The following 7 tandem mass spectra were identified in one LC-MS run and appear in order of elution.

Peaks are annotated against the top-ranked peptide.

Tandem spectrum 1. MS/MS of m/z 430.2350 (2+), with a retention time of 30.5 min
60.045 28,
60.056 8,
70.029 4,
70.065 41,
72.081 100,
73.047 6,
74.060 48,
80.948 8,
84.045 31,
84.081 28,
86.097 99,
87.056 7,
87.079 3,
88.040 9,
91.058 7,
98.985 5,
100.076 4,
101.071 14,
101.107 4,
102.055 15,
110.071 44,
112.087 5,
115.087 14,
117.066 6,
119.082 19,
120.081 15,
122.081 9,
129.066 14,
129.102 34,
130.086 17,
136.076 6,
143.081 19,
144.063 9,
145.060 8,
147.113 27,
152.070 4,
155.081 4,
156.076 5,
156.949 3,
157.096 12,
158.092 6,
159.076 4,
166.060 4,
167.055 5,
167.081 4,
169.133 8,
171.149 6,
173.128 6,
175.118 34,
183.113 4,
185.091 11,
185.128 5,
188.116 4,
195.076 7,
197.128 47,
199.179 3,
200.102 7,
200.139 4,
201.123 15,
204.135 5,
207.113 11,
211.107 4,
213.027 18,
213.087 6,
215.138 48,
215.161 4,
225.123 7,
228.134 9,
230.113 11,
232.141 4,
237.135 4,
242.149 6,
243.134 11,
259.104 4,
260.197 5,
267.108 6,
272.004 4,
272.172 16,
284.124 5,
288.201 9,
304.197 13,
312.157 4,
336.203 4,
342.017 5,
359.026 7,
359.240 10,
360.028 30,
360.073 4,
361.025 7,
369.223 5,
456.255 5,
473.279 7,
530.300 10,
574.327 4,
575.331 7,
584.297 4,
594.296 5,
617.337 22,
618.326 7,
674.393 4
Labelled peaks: 175.118 is y(1)+, 288.201 is y(2)+, 359.240 is y(3)+, 473.279 is y(4)+, 530.300 is y(5)+, 617.337 is y(6)+, 243.134 is b(2)+, 158.092 is y(1)-NH3+, 456.255 is y(4)-NH3+, 225.123 is b(2)-H2O+, 312.157 is b(3)-H2O+, 102.055 is a(1)+, 215.138 is a(2)+, 259.104 is SGN internal, 60.045 is immonium S, 84.045 is immonium E-H2O, 86.097 is immonium L/I, 87.056 is immonium N, 112.087 is immonium R-NH3
Peptide: EISGNALR
Posterior probability: 0.99
Molecular formula: C35H62N12O13
Explained intensity: 28%

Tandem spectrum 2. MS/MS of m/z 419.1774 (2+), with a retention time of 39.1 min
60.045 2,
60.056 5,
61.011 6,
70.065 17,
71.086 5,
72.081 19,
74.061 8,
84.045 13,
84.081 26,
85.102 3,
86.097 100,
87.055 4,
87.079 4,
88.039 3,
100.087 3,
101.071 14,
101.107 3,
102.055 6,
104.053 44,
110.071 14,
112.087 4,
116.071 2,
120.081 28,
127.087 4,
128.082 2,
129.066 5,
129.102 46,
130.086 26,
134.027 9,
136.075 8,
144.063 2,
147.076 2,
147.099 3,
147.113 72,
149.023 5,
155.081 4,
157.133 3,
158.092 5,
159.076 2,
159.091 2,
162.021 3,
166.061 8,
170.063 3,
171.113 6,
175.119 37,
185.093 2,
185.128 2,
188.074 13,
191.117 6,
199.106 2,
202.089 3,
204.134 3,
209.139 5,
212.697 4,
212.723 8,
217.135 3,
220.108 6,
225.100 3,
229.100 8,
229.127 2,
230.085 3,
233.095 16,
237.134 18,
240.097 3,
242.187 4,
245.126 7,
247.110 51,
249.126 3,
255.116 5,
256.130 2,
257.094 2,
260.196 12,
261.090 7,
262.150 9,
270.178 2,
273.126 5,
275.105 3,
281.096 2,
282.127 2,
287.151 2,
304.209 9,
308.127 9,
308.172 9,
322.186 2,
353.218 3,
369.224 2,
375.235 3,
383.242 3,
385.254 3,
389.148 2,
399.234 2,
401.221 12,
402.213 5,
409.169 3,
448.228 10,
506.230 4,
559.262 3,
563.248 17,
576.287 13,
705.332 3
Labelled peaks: 147.113 is y(1)+, 308.127 is y(2)+, 506.230 is y(4)+, 563.248 is y(5)+, 282.127 is y(5)++, 275.105 is b(2)+, 129.102 is y(1)-H2O+, 130.086 is y(1)-NH3+, 273.126 is y(5)-H2O++, 257.094 is b(2)-H2O+, 134.027 is a(1)+, 247.110 is a(2)+, 256.130 is GPT internal, 70.065 is immonium P, 74.061 is immonium T, 84.081 is immonium K-NH3, 86.097 is immonium L/I, 101.107 is immonium K
Peptide: C[Carboxymethyl]LGPTC[Carboxymethyl]K
Posterior probability: 0.95
Molecular formula: C33H56N8O13S2
Explained intensity: 43%

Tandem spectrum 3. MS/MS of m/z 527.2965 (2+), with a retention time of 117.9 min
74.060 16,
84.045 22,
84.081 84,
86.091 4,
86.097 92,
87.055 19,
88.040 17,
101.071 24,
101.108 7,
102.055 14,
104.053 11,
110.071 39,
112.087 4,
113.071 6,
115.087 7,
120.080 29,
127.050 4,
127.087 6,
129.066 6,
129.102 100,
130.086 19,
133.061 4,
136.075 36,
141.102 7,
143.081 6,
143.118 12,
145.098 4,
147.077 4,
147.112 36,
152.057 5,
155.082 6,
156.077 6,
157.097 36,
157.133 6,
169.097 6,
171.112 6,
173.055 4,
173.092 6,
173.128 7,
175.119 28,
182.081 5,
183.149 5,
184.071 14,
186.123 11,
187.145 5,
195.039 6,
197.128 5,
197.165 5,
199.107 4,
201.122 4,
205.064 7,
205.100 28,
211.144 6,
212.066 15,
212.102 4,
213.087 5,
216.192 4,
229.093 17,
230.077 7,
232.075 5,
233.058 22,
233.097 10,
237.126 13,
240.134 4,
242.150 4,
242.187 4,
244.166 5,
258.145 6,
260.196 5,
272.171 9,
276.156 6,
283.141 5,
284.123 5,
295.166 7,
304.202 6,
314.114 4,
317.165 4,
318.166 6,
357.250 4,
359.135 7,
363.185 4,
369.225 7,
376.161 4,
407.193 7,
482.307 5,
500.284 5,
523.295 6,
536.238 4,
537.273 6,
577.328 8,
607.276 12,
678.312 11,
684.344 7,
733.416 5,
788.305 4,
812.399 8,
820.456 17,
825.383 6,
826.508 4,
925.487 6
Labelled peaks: 175.119 is y(1)+, 537.273 is y(5)+, 684.344 is y(6)+, 812.399 is y(7)+, 925.487 is y(8)+, 242.187 is b(2)+, 500.284 is b(4)-NH3+, 101.108 is a(1)+, 84.045 is immonium Q-NH3, 84.081 is immonium K-NH3, 86.097 is immonium L/I, 101.071 is immonium Q, 112.087 is immonium R-NH3, 120.080 is immonium F, 136.075 is immonium Y
Peptide: KLQFAAGYR
Posterior probability: 0.98
Molecular formula: C49H76N14O12
Explained intensity: 31%
Apparently also in the isolation window: NNFAAEMEK (2+, m/z 527.24): 147.112 is y(1)+, 229.093 is b(2)+, 276.156 is y(2)+, 376.161 is b(3)+, 407.193 is y(3)+, 536.238 is y(4)+, 607.276 is y(5)+, 678.312 is y(6)+, 825.383 is y(7)+

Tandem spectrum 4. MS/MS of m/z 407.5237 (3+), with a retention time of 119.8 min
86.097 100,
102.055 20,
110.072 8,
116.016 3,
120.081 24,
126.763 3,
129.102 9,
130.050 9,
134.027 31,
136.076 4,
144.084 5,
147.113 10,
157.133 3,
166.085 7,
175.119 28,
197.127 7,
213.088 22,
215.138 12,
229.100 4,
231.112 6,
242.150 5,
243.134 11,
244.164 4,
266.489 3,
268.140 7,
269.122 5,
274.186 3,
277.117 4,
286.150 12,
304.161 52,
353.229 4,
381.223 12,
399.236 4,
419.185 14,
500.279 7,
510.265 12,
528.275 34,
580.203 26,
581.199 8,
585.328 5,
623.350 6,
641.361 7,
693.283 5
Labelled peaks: 175.119 is y(1)+, 304.161 is y(2)+, 419.185 is y(3)+, 580.203 is y(4)+, 693.283 is y(5)+, 286.150 is b(2)+, 399.236 is b(3)+, 528.275 is b(4)+, 641.361 is b(5)+, 268.140 is b(2)-H2O+, 269.122 is b(2)-NH3+, 381.223 is b(3)-H2O+, 510.265 is b(4)-H2O+, 623.350 is b(5)-H2O+, 102.055 is a(1)+, 500.279 is a(4)+, 215.138 is LE-CO internal, 243.134 is LE internal, 86.097 is immonium L/I
Peptide: ERLELC[Carboxymethyl]DER
Posterior probability: 0.99
Molecular formula: C48H81N15O20S
Explained intensity: 66%

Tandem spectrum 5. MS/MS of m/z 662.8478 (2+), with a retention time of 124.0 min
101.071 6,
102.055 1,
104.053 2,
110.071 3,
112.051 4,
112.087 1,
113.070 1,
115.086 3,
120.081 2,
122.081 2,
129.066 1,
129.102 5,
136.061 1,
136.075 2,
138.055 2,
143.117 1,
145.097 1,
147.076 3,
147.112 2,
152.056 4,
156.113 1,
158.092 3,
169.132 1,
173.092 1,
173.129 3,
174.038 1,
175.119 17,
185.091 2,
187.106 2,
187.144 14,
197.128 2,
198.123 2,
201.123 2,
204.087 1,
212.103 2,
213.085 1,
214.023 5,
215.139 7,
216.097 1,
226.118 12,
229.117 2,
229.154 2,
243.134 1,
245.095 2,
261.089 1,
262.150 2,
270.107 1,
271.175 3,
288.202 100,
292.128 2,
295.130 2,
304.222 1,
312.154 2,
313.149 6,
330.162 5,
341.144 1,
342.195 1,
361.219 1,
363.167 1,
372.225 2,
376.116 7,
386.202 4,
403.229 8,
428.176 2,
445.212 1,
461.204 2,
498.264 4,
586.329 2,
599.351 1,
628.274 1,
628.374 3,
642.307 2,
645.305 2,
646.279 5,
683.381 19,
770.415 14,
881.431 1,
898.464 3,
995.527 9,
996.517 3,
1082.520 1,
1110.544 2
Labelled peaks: 175.119 is y(1)+, 262.150 is y(2)+, 361.219 is y(3)+, 586.329 is y(5)+, 683.381 is y(6)+, 342.195 is y(6)++, 770.415 is y(7)+, 898.464 is y(8)+, 995.527 is y(9)+, 498.264 is y(9)++, 1110.544 is y(10)+, 215.139 is b(2)+, 330.162 is b(3)+, 642.307 is b(6)+, 158.092 is y(1)-NH3+, 197.128 is b(2)-H2O+, 312.154 is b(3)-H2O+, 187.144 is a(2)+, 313.149 is PQS internal, 341.144 is DPQ internal, 428.176 is DPQS internal, 101.071 is immonium Q, 112.087 is immonium R-NH3
Peptide: TLDPQSPPQVSR
Posterior probability: 0.99
Molecular formula: C56H93N17O20
Explained intensity: 34%

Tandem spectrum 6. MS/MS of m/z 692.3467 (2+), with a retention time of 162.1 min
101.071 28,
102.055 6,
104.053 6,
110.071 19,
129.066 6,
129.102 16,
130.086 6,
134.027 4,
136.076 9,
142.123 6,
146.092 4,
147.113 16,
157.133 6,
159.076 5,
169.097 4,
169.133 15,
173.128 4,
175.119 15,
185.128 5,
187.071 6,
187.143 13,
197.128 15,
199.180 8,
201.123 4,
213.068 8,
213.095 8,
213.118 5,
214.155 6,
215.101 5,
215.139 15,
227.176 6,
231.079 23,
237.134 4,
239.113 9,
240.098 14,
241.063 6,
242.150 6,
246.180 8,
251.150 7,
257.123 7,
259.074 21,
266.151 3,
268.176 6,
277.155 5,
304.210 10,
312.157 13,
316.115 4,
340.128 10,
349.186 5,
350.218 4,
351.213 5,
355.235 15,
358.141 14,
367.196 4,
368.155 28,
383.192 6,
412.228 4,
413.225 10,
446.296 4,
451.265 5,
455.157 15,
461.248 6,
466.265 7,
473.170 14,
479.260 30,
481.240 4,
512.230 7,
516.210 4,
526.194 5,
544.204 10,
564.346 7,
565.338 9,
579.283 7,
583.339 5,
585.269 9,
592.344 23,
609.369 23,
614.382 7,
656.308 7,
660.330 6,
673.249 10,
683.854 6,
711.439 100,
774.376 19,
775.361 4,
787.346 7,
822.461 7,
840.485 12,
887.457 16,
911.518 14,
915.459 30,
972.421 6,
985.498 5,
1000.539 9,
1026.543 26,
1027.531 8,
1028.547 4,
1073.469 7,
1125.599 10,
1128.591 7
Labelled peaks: 147.113 is y(1)+, 246.180 is y(2)+, 446.296 is y(4)+, 614.382 is y(6)+, 711.439 is y(7)+, 840.485 is y(8)+, 911.518 is y(9)+, 1026.543 is y(10)+, 259.074 is b(2)+, 358.141 is b(3)+, 473.170 is b(4)+, 544.204 is b(5)+, 673.249 is b(6)+, 129.102 is y(1)-H2O+, 130.086 is y(1)-NH3+, 822.461 is y(8)-H2O+, 412.228 is y(8)-NH3++, 241.063 is b(2)-H2O+, 340.128 is b(3)-H2O+, 455.157 is b(4)-H2O+, 526.194 is b(5)-H2O+, 134.027 is a(1)+, 231.079 is a(2)+, 516.210 is a(5)+, 266.151 is PPA internal, 312.157 is PVD internal, 316.115 is DAE internal, 367.196 is PPAT internal, 383.192 is PVDA internal, 466.265 is PPATV internal, 102.055 is immonium E
Peptide: C[Carboxymethyl]PVDAEPPATVVK
Posterior probability: 0.99
Molecular formula: C60H98N14O21S
Explained intensity: 38%
Apparently also in the isolation window: LTVDDQQAMTGQMAGDHTR (3+, m/z 692.31): 175.119 is y(1)+, 215.139 is b(2)+, 413.225 is y(3)+, 585.269 is y(5)+, 656.308 is y(6)+, 787.346 is y(7)+

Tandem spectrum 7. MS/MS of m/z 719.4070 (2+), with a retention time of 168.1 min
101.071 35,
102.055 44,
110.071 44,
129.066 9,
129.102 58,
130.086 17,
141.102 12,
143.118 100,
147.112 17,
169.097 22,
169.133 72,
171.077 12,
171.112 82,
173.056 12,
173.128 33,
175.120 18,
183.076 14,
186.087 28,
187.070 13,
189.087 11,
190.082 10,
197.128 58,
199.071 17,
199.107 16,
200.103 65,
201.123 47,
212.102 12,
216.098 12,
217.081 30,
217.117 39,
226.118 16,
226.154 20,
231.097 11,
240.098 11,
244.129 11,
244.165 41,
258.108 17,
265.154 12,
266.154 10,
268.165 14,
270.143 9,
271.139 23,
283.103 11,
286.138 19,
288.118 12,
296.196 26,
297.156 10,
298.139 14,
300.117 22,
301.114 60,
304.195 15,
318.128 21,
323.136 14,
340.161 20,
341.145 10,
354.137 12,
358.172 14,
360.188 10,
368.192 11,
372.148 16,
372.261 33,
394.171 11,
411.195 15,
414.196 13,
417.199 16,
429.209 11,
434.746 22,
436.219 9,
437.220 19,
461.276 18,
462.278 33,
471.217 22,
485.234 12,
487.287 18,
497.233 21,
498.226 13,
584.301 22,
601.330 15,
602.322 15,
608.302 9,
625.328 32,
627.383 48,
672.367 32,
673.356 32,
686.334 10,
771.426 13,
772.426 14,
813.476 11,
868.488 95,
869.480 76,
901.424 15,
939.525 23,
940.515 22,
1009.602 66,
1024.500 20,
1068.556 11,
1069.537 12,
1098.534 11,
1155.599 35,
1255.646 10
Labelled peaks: 147.112 is y(1)+, 627.383 is y(6)+, 813.476 is y(8)+, 1009.602 is y(10)+, 200.103 is b(2)+, 271.139 is b(3)+, 358.172 is b(4)+, 429.209 is b(5)+, 625.328 is b(7)+, 129.102 is y(1)-H2O+, 130.086 is y(1)-NH3+, 183.076 is b(2)-NH3+, 340.161 is b(4)-H2O+, 341.145 is b(4)-NH3+, 411.195 is b(5)-H2O+, 608.302 is b(7)-NH3+, 101.071 is immonium Q
Peptide: AQASAPVSVPAQALK
Posterior probability: 0.99
Molecular formula: C63H108N18O20
Explained intensity: 19%
Apparently also in the isolation window: VADGQISTEVSEAPVANDKPK (3+, m/z 719.03): 171.112 is b(2)+, 244.165 is y(2)+, 286.138 is b(3)+, 372.261 is y(3)+, 471.217 is b(5)+, 487.287 is y(4)+, 584.301 is b(6)+, 601.330 is y(5)+, 672.367 is y(6)+, 868.488 is y(8)+, 901.424 is b(9)+, 939.525 is y(9)+, 1155.599 is y(11)+

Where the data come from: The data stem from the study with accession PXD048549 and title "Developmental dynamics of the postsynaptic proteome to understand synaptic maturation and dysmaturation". The study's record names Callithrix jacchus and Mus musculus. Experimental condition: health: normal; time: adult; extract: postsynaptic density fraction. Peptides were generated by digestion with trypsin. How were the spectra acquired? On Q Exactive HF-X, using HCD.